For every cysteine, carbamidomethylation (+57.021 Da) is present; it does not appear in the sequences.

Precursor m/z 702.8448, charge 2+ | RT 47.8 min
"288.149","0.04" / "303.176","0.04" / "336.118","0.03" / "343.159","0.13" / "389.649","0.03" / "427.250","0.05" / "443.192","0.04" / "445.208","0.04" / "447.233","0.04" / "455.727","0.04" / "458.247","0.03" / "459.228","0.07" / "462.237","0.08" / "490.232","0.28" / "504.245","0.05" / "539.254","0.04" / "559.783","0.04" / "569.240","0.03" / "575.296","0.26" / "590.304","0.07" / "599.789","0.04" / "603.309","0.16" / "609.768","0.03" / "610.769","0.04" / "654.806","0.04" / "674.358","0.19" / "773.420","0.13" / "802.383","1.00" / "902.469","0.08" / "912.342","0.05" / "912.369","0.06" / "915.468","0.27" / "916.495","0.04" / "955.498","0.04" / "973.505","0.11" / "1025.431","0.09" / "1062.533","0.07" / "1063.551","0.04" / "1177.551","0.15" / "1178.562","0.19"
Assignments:
303.176: y2+
590.304: y4+
802.383: y6+
915.468: y7+
458.247: y7++
1062.533: y8+
1177.551: y9+
343.159: b3+
490.232: b4+
603.309: b5+
462.237: a4+
504.245: int(QDFI)
1178.562: y9+ isotope
Leading candidate: VQDFIPDTWQR
Reliability: confident, 99%
PTMs: none | Theoretical neutral mass: 1403.6834 Da | Precursor error: -5.9 ppm | Explained intensity: 60% | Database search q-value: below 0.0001 | Neutral mass: 1403.675 Da

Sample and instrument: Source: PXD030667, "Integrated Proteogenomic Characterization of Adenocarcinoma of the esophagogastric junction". Sample from Homo sapiens. Enzyme used for proteolysis: trypsin. Run on autoflex.